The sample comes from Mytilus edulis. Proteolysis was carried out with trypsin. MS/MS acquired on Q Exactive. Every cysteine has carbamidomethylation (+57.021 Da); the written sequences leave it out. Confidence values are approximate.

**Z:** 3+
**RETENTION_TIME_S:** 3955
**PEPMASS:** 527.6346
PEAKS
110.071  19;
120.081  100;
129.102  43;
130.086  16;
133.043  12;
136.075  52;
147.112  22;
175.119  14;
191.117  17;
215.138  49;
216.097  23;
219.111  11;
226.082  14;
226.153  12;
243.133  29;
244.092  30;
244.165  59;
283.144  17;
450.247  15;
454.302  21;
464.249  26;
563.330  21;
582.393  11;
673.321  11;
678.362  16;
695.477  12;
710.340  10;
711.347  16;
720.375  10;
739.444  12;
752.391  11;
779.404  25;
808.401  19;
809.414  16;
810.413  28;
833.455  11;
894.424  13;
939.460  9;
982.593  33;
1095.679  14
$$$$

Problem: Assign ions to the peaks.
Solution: [(244.17, "y2+"), (215.14, "a2+"), (129.10, "y1-H2O+"), (982.59, "y9+"), (243.13, "b2+"), (147.11, "y1+"), (454.30, "y4+"), (130.09, "y1-NH3+"), (1095.68, "y10+"), (226.15, "y2-H2O+"), (695.48, "y6+"), (582.39, "y5+")]

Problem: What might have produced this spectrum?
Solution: IENELGTEIKPIPK [0.99]

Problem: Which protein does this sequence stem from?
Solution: RNA helicase (MEDL_554, A0A8S3PNU5), residues 408 to 421.